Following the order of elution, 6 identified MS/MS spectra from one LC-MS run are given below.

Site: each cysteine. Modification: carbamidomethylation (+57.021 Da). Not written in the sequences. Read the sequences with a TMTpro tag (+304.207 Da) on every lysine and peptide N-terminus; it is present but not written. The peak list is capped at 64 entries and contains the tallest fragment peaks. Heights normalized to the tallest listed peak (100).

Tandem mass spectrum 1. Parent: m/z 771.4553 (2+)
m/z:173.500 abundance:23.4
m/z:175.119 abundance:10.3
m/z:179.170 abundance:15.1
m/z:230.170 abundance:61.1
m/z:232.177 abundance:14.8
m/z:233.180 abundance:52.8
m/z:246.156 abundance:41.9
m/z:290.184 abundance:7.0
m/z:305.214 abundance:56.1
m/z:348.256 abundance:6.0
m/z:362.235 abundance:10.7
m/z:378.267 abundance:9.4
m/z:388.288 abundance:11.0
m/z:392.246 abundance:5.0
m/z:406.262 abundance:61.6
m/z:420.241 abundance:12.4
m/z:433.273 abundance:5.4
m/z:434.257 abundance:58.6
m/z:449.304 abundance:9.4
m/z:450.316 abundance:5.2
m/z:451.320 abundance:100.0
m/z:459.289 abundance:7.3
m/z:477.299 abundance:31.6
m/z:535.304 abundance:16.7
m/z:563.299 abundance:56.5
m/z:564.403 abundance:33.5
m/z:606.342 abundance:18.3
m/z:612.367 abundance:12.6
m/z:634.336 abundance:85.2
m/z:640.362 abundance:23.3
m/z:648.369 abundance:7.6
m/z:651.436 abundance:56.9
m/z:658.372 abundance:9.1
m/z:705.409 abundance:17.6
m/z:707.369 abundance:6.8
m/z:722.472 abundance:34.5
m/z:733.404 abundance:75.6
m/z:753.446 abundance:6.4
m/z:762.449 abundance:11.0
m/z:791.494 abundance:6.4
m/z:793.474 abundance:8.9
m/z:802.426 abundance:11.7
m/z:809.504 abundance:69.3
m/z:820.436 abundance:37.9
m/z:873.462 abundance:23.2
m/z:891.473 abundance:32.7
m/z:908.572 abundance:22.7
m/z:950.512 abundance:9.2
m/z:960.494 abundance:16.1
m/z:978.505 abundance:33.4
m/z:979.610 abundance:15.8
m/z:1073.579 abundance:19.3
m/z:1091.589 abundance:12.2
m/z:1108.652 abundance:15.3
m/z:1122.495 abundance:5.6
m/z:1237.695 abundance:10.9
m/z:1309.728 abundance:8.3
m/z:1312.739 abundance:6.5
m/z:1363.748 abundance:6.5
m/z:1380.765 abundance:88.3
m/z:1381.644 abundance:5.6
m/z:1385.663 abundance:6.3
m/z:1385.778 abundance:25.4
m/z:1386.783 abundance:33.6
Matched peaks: 451.320 -> y1; 634.336 -> b3; 733.404 -> b4; 809.504 -> y5; 406.262 -> a1; 434.257 -> b1; 651.436 -> y3; 563.299 -> b2; 305.214 -> cleaved tag; 820.436 -> b5; 722.472 -> y4; 564.403 -> y2; 978.505 -> b7; 891.473 -> b6; 873.462 -> b6-H2O; 908.572 -> y6; 1073.579 -> b8-H2O; 606.342 -> a3; 705.409 -> a4; 535.304 -> a2; 960.494 -> b7-H2O; 979.610 -> y7; 1108.652 -> y8; 1091.589 -> b8; 802.426 -> b5-H2O; 762.449 -> parent-H2O²⁺; 950.512 -> a7; 791.494 -> y5-H2O
Putative peptide: EEAVSASLK
Certainty: high
Modifications: only the fixed ones
Calculated monoisotopic mass: 1540.8958 Da
Precursor mass error: +0.2 ppm

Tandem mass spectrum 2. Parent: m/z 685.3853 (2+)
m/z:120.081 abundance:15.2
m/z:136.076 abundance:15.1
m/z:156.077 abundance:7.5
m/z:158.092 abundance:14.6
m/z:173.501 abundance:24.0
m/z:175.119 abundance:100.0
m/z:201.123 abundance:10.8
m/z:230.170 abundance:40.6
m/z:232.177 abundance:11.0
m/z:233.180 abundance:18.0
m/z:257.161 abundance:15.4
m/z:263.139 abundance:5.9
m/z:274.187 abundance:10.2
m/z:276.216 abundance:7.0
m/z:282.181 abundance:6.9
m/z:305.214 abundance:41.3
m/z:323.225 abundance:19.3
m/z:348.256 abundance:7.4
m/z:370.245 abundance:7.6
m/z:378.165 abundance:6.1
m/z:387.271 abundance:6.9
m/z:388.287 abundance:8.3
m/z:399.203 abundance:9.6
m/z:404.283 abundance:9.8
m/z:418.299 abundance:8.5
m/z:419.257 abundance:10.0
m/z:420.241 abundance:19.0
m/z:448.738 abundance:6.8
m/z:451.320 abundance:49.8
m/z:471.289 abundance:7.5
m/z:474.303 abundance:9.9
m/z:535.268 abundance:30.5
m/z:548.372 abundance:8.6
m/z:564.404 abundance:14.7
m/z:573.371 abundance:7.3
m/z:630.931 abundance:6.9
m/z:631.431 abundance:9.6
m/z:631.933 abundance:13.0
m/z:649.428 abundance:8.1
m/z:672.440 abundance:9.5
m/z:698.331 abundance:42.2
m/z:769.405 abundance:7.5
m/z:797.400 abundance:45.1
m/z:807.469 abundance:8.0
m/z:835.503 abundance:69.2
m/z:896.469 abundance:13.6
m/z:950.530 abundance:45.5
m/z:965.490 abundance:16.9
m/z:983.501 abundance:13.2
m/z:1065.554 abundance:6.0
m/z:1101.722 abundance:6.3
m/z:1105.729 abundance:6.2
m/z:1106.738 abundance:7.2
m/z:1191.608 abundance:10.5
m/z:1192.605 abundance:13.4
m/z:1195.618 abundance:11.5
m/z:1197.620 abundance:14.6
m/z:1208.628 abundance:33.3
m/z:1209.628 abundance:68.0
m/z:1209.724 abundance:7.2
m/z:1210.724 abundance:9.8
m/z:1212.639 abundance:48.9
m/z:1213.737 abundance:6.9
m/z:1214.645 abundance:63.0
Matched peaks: 175.119 -> y1; 835.503 -> y7; 950.530 -> y8; 797.400 -> b4; 698.331 -> b3; 305.214 -> cleaved tag; 535.268 -> b2; 420.241 -> b1; 965.490 -> b6-H2O; 257.161 -> y2-NH3; 136.076 -> immonium Y; 158.092 -> y1-NH3; 896.469 -> b5; 983.501 -> b6; 201.123 -> int. SL; 274.187 -> y2; 474.303 -> y4; 672.440 -> y6; 370.245 -> y3-NH3; 769.405 -> a4; 573.371 -> y5; 387.271 -> y3; 378.165 -> int. DYV; 263.139 -> int. YV
Putative peptide: DDYVVSLVR
Certainty: high
Modifications: only the fixed ones
Calculated monoisotopic mass: 1368.7574 Da
Precursor mass error: -1.0 ppm

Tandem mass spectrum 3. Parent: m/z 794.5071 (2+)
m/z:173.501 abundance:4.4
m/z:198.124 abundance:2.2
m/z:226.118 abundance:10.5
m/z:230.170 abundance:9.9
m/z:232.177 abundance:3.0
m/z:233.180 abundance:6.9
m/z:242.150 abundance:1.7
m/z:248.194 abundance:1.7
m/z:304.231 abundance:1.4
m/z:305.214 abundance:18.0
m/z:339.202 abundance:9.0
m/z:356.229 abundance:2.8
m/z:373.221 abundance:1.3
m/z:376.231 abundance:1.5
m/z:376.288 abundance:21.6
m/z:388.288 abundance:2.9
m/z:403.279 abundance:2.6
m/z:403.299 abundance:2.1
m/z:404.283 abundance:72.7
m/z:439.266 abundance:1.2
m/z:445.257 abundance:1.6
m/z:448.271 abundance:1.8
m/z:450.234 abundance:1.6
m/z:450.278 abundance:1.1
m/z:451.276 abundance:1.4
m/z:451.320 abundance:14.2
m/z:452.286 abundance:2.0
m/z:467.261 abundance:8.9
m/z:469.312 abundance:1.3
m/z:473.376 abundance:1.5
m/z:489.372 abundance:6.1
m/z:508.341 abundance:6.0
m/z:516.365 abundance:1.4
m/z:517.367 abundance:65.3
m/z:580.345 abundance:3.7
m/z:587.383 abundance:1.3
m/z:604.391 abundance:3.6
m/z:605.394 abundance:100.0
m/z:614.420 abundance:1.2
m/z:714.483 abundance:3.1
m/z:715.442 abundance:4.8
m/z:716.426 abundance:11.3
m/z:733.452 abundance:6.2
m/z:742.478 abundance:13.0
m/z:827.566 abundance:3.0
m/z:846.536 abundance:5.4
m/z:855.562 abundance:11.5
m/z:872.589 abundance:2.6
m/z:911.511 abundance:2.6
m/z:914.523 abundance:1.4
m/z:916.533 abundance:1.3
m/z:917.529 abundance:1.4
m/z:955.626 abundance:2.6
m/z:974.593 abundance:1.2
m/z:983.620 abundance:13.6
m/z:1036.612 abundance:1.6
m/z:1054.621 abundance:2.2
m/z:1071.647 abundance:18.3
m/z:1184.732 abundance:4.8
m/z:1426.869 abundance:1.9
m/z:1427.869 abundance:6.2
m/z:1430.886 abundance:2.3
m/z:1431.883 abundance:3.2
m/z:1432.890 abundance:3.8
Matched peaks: 605.394 -> y3; 404.283 -> b1; 517.367 -> b2; 376.288 -> a1; 1071.647 -> y7; 305.214 -> cleaved tag; 451.320 -> y1; 983.620 -> b6; 742.478 -> b4; 855.562 -> b5; 716.426 -> y4-NH3; 226.118 -> int. PQ; 339.202 -> int. LPQ; 467.261 -> int. PQLQ; 733.452 -> y4; 489.372 -> a2; 508.341 -> y2; 846.536 -> y5; 715.442 -> y4-H2O; 1184.732 -> y8; 714.483 -> a4; 827.566 -> a5; 955.626 -> a6; 198.124 -> int. PQ-CO; 1054.621 -> y7-NH3; 452.286 -> int. LPQL; 242.150 -> int. QL; 587.383 -> y3-H2O; 614.420 -> b3; 974.593 -> y6
Putative peptide: VLPQLQPGK
Certainty: high
Modifications: only the fixed ones
Calculated monoisotopic mass: 1587.0005 Da
Precursor mass error: -0.5 ppm

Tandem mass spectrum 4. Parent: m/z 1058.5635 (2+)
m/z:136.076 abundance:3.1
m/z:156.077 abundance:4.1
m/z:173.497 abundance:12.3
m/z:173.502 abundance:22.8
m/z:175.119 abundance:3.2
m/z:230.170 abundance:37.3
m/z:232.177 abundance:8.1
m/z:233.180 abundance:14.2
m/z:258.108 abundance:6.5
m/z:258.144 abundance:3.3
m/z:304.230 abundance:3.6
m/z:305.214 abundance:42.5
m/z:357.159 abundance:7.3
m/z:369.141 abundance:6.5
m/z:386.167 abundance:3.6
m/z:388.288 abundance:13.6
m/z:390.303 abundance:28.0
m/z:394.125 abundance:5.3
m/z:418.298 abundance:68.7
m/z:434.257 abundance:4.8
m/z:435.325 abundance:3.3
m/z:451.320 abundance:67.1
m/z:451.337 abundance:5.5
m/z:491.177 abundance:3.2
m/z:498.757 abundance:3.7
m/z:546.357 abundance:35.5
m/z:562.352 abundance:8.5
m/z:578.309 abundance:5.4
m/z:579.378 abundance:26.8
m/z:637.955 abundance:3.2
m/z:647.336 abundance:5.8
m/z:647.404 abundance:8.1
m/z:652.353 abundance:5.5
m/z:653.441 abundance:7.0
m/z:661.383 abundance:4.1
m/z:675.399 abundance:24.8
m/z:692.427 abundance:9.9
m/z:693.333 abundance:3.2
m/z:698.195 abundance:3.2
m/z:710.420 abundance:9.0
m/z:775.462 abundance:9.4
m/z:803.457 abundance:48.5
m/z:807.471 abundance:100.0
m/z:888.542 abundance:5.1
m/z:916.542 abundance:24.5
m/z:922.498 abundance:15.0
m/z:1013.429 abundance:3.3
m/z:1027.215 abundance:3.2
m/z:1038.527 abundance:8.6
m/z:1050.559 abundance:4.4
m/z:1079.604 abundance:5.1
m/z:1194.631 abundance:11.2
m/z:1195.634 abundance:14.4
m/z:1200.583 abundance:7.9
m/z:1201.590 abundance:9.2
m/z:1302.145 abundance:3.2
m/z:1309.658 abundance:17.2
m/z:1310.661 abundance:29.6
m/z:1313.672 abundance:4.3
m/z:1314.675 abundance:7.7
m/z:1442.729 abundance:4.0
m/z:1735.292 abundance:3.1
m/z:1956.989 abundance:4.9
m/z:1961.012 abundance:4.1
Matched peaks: 807.471 -> y4; 418.298 -> b1; 451.320 -> y1; 803.457 -> b4; 305.214 -> cleaved tag; 546.357 -> b2; 390.303 -> a1; 579.378 -> y2; 675.399 -> b3; 916.542 -> b5; 1309.658 -> b8; 922.498 -> y5; 1195.634 -> b7 13C; 1194.631 -> b7; 775.462 -> a4; 1201.590 -> y7 13C; 710.420 -> y3; 562.352 -> y2-NH3; 647.404 -> a3; 1200.583 -> y7; 357.159 -> int. PMQ; 258.108 -> int. QE; 394.125 -> int. YDD; 1079.604 -> b6; 888.542 -> a5; 1313.672 -> y8; 386.167 -> int. QEQ; 491.177 -> int. YDDP; 136.076 -> immonium Y
Putative peptide: LQEQIYDDPMQK
Certainty: high
Modifications: only the fixed ones
Calculated monoisotopic mass: 2115.1167 Da
Precursor mass error: -2.0 ppm

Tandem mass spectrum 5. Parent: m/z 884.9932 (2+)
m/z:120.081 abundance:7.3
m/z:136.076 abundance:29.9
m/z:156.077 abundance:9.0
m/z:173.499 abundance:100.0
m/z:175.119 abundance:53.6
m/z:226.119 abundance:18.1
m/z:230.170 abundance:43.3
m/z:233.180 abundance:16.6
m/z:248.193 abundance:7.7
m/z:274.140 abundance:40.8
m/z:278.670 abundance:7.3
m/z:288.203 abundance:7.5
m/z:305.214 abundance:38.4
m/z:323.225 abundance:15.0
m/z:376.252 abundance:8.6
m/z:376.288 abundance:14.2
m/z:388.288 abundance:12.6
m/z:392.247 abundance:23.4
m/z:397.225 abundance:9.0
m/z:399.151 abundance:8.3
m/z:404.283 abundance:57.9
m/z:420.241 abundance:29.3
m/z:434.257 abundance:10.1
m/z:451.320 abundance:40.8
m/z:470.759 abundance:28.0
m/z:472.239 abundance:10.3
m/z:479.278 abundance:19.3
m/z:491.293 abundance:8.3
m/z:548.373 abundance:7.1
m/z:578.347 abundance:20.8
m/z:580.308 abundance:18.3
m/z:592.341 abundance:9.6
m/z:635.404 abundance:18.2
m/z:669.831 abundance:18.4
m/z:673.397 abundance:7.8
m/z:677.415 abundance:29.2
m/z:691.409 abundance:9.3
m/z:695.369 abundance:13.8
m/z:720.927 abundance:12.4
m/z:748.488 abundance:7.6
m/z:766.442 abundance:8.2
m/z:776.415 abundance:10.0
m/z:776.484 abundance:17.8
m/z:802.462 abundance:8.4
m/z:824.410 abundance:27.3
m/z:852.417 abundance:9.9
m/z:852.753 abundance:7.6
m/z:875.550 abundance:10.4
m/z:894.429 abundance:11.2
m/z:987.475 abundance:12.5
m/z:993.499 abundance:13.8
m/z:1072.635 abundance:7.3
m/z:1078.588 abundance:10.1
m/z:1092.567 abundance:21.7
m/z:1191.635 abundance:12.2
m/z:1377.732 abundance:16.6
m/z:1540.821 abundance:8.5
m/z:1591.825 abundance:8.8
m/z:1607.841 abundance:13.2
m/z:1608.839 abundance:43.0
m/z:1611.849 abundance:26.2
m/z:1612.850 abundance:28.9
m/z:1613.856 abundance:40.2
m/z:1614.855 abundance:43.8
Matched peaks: 175.119 -> y1; 305.214 -> cleaved tag; 136.076 -> immonium Y; 677.415 -> b4; 392.247 -> b1; 1092.567 -> y9; 578.347 -> b3; 479.278 -> b2; 580.308 -> y4; 776.484 -> b5; 1377.732 -> y12; 993.499 -> y8; 1191.635 -> y10; 894.429 -> y7; 875.550 -> b6; 748.488 -> a5
Putative peptide: SSVVVVGQEYLER
Certainty: high
Modifications: only the fixed ones
Calculated monoisotopic mass: 1767.9692 Da
Precursor mass error: +1.5 ppm

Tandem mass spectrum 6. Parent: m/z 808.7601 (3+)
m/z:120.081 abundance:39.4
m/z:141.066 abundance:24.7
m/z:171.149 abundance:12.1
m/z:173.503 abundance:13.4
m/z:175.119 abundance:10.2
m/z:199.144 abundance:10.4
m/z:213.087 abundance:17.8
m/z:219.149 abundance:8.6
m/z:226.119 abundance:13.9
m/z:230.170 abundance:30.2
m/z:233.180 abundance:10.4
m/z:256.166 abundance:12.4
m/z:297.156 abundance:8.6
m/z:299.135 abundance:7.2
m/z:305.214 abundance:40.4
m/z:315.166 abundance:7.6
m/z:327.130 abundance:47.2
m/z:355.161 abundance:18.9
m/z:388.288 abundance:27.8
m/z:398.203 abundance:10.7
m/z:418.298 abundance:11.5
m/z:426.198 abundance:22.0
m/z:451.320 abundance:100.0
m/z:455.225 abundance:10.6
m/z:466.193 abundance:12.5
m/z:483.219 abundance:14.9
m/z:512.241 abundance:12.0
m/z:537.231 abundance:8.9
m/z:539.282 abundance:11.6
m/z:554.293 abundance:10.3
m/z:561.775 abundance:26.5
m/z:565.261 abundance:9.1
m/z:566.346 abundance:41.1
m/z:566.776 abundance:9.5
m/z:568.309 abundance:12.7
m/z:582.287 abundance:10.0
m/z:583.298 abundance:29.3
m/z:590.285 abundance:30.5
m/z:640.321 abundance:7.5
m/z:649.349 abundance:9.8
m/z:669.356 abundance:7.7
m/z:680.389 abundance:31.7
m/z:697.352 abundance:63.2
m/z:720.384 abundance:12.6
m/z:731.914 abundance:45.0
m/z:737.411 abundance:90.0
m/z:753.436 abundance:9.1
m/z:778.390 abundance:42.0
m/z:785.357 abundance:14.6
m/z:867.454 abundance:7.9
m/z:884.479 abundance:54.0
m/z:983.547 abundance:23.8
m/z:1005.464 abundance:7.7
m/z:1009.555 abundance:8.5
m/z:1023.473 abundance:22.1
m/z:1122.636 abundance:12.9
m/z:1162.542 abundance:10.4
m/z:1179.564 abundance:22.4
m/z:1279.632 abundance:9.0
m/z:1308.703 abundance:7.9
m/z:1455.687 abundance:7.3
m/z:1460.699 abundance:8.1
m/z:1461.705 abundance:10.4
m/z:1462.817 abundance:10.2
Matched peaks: 778.390 -> b5; 305.214 -> cleaved tag; 1122.636 -> y9; 175.119 -> y1; 649.349 -> b4; 753.436 -> y6; 1009.555 -> y8
Putative peptide: ESGAEPQEAVLQQLHQLSR
Certainty: fairly high
Modifications: only the fixed ones
Calculated monoisotopic mass: 2423.2729 Da
Precursor mass error: -6.0 ppm

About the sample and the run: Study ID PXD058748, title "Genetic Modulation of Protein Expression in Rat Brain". Derived from Rattus norvegicus. Conditions of this sample: material: whole brain. Cleavage enzyme: trypsin. Instrument = Orbitrap Fusion; fragmentation = HCD.